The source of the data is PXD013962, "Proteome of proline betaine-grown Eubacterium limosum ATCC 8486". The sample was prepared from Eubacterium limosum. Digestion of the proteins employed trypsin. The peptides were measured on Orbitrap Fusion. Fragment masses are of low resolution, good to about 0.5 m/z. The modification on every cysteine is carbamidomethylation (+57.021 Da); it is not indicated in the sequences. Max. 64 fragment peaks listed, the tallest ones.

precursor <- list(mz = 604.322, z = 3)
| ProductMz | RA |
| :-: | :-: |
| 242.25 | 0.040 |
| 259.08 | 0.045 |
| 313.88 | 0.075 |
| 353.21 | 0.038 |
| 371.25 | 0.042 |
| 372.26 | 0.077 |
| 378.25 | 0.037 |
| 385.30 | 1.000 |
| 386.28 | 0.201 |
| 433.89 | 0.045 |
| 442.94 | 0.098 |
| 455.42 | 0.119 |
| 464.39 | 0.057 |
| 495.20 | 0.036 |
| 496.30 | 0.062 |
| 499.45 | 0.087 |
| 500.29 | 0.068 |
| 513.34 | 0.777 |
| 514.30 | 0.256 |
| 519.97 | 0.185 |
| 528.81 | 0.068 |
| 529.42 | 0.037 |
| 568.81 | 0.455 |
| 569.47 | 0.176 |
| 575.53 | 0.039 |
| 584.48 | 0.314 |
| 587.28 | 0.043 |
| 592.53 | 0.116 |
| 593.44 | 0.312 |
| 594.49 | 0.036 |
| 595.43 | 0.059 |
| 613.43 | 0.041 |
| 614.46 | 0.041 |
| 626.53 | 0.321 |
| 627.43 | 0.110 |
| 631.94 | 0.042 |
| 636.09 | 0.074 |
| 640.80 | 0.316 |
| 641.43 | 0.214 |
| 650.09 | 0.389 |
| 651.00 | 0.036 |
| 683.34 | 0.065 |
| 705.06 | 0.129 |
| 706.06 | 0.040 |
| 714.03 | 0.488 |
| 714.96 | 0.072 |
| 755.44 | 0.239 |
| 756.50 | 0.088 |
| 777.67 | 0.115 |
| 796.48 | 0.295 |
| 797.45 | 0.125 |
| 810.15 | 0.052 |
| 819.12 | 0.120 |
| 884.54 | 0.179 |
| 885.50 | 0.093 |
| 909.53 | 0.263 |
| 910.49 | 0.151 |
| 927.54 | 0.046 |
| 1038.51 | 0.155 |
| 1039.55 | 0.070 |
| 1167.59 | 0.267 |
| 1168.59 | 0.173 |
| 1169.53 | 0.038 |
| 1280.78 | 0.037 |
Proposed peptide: EQGKEELLEEIQPLR, very high, 99%
Calculated mass: 1809.9472 Da
Neutral mass: 1809.944 Da
Fragment annotation: 385.30: y3, 513.34: y4, 714.03: b12(2+), 650.09: b11(2+), 626.53: y5, 640.80: b11-18(2+), 584.48: b10-18(2+), 593.44: b10(2+), 796.48: b7-18, 1167.59: b10-18, 909.53: b8-18, 514.30: y4 iso1, 755.44: y6, 386.28: y3 iso1, 519.97: b9-18(2+), 884.54: y7, 1168.59: b10-18 iso1, 1038.51: b9-18, 910.49: b8-18 iso1, 705.06: b12-18(2+), 797.45: b7-18 iso1, 819.12: b14(2+), 455.42: b8-18(2+), 777.67: y13(2+), 627.43: y5 iso1, 442.94: y7(2+), 885.50: y7 iso1, 756.50: y6 iso1, 499.45: y8(2+), 313.88: y5(2+), 528.81: b9(2+), 683.34: b6-18, 496.30: y4-17, 464.39: b8(2+), 810.15: b14-18(2+), 927.54: b8, 433.89: y7-18(2+), 378.25: y6(2+)